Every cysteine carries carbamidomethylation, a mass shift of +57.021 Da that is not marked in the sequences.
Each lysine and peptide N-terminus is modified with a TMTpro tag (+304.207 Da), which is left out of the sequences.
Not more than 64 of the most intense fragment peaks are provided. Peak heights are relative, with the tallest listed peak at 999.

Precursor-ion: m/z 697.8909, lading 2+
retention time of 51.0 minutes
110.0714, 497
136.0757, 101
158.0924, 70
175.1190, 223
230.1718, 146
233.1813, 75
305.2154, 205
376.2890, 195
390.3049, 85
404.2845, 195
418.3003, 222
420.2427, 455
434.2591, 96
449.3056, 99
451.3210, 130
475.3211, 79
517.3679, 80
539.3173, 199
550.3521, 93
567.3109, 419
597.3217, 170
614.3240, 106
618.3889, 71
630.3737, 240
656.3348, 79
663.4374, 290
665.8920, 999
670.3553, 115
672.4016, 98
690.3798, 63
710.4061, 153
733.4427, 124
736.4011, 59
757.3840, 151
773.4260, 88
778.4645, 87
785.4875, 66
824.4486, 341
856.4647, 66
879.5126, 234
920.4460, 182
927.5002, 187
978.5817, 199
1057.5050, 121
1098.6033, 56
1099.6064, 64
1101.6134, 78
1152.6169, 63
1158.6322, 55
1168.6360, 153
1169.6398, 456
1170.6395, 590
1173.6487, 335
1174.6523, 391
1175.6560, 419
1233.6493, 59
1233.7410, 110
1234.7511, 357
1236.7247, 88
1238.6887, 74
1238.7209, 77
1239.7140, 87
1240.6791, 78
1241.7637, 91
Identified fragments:
mz,ion
158.09,y1-NH3
175.12,y1
305.22,tag ion
376.29,a1
404.28,b1
475.32,b2
665.89,prec-CH4SO²⁺
672.40,b4-CH4SO
736.40,b4
773.43,y7
785.49,b5-CH4SO
856.46,y8-CH4SO
927.50,y9-CH4SO
Candidate sequences:
1) VAM(ox)NILNSGR: high
Mods: oxidation on M3
Explained intensity: 22%
Bond coverage: 5 of 9
Source protein: Complex I assembly factor ACAD9, mitochondrial (ACAD9, Q9H845)
Location: 295-304
Species: Homo sapiens
Residues whose order the peaks leave open: I5-G9

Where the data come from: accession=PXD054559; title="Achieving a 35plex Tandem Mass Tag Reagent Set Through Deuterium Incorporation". Sample: Homo sapiens. enzyme=trypsin. Fragmentation: HCD.